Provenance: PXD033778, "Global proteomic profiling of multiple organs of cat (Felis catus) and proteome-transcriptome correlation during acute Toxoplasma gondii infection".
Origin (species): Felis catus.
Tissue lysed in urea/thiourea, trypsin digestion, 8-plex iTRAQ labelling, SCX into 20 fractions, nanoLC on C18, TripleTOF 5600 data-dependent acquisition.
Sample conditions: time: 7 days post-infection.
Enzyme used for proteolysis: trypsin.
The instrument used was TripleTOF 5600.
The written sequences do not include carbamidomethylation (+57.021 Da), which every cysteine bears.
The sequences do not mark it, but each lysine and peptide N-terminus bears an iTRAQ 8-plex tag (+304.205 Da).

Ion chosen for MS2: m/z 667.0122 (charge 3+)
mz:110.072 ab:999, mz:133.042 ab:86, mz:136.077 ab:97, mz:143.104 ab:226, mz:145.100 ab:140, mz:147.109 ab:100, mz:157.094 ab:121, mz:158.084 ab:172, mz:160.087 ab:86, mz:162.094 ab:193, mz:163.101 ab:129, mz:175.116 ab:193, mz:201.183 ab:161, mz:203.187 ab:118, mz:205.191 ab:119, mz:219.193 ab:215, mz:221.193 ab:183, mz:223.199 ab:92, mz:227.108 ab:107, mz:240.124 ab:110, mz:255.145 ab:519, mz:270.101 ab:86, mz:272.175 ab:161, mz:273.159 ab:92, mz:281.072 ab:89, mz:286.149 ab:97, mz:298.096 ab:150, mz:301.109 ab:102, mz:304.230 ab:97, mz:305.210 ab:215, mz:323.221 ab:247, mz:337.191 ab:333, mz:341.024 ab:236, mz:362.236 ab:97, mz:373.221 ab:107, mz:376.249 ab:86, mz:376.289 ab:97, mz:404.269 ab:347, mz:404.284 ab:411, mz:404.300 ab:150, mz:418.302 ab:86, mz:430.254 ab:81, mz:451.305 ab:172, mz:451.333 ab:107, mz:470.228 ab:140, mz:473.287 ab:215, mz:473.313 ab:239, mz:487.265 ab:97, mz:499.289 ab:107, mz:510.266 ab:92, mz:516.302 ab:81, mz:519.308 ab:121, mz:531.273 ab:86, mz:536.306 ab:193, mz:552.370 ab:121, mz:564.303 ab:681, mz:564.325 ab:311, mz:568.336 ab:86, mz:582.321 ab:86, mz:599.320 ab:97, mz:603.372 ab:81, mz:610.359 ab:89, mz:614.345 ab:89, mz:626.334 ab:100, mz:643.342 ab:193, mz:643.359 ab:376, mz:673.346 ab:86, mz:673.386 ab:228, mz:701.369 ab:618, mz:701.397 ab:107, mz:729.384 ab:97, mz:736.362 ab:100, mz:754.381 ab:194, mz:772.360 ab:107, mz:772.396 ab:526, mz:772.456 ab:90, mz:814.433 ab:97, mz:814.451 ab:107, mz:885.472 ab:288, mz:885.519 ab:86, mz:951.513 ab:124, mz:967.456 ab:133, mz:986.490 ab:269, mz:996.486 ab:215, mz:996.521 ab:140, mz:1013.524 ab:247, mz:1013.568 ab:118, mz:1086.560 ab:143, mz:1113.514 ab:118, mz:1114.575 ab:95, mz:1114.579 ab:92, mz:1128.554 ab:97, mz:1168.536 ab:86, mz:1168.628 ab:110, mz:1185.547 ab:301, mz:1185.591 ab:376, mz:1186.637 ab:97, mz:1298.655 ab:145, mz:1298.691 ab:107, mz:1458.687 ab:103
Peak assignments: {"110.072": "immonium H", "133.042": "immonium C(cam)", "175.116": "y1", "255.145": "y2-NH3", "270.101": "int(CH-CO)", "272.175": "y2", "298.096": "int(CH)", "305.210": "tag ion", "373.221": "y3", "376.289": "a1", "404.284": "b1", "470.228": "y4-NH3", "487.265": "y4", "536.306": "a2", "564.303": "b2", "626.334": "y6-NH3", "643.359": "y6", "673.386": "a3", "701.369": "b3", "754.381": "y7-H2O", "772.396": "y7", "814.451": "b4", "885.472": "y8", "986.490": "b6", "996.521": "y9-NH3", "1013.524": "y9", "1086.560": "a7", "1114.575": "b7", "1128.554": "y10", "1185.591": "y11", "1298.655": "y12"}
Best hit: VCHLGDQLEGVNTPR - very strong
Mods: only the fixed ones; Error: -5.6 ppm; Share of listed intensity explained: 47%; Backbone bonds with an ion: 13 of 14; Source protein: Exocyst complex component 5 (EXOC5, A0ABI7Y8L7); Position in protein: 122-136; Precursor neutral mass: 1998.015 Da; Order taken from the database: G10-V11